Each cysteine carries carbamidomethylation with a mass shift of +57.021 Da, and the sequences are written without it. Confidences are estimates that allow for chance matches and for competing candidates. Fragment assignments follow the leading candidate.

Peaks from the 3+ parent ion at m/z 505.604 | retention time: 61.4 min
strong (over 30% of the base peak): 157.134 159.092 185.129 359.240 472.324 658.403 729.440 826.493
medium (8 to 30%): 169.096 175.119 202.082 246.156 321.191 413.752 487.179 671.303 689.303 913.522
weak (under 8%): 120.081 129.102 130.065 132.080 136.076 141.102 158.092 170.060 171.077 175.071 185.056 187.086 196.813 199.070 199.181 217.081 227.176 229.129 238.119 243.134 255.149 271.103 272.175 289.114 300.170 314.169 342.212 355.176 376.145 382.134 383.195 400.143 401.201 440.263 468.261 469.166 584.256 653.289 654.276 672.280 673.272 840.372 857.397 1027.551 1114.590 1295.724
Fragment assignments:
141.102 → internal PA-CO
157.134 → a2
158.092 → y1-NH3
159.092 → imm W
169.096 → internal PA
175.071 → internal SS
175.119 → y1
185.129 → b2
199.070 → internal ES-H2O
199.181 → internal LL-CO
202.082 → internal SN
217.081 → internal ES
227.176 → internal LL
229.129 → y2-NH3
243.134 → internal LE
246.156 → y2
271.103 → internal SSN-H2O
272.175 → internal WL-CO
289.114 → internal SSN
300.170 → internal WL
314.169 → b3
321.191 → y5-NH3^2
342.212 → y3-NH3
355.176 → internal PAW
359.240 → y3
376.145 → internal SSNS
383.195 → b4-H2O
401.201 → b4
413.752 → y7^2
468.261 → internal PAWL
472.324 → y4
658.403 → y5
671.303 → b7-H2O
672.280 → b7-NH3
689.303 → b7
729.440 → y6
826.493 → y7
840.372 → b9-NH3
857.397 → b9
913.522 → y8
1114.590 → y10
Top hit: ALESSNSPAWLLAR
Confidence: 99%
Other contenders: none
Modifications: none
Chemical formula: C67H107N19O21
Calculated monoisotopic mass: 1513.7889 Da
Matched intensity: 89%
From protein: SGT1 protein (SMACR_03192, A0A8S9A196)
Species: Sordaria macrospora
Order not fixed by the main ion series: A1-L2, S5-N6

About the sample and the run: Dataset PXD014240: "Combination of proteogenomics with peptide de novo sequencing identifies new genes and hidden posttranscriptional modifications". Sample: Sordaria macrospora. Sample conditions: strain: R19027 (wild type); genotype: wild type; genome: PRJNA391581; material: mycelium; time: 7 days; medium: BMM liquid medium; method: trypsin digestion, pH 8. Proteins were cut into peptides with trypsin.